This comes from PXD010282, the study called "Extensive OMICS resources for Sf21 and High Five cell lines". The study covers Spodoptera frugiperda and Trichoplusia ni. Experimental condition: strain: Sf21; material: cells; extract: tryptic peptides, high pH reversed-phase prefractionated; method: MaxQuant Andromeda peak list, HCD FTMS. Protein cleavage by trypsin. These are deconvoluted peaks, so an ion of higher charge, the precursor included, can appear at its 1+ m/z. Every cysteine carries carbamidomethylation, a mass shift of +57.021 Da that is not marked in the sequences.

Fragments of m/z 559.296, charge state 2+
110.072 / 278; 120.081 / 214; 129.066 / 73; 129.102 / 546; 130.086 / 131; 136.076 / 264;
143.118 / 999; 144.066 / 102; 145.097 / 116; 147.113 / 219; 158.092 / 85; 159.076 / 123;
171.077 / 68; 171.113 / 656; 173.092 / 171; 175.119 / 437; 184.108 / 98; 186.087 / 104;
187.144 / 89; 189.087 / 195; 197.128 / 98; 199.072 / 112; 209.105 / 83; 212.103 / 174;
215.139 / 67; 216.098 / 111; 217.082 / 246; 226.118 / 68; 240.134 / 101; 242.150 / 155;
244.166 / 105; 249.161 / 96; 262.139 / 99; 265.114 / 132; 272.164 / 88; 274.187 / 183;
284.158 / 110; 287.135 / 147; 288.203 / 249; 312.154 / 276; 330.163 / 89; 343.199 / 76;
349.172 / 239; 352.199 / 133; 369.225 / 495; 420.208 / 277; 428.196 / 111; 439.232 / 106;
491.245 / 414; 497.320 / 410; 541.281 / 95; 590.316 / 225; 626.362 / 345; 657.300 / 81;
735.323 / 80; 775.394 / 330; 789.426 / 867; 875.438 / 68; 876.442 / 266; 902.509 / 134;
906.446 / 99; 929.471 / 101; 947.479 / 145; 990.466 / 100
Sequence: GLATGQVAASDK (prob. 0.99)
Modifications: none
Chemical formula: C46H80N14O18
Calculated mass: 1116.5775 Da
Bonds covered: 9 of 11
Precursor neutral mass: 1116.577 Da
Fragment assignments: 147.113 y1 | 262.139 y2 | 349.172 y3 | 420.208 y4 | 491.245 y5 | 590.316 y6 | 775.394 y8 | 876.442 y9 | 947.479 y10 | 171.113 b2 | 242.150 b3 | 343.199 b4 | 129.102 y1-18 | 130.086 y1-17 | 929.471 y10-18 | 143.118 a2 | 287.135 int TGQ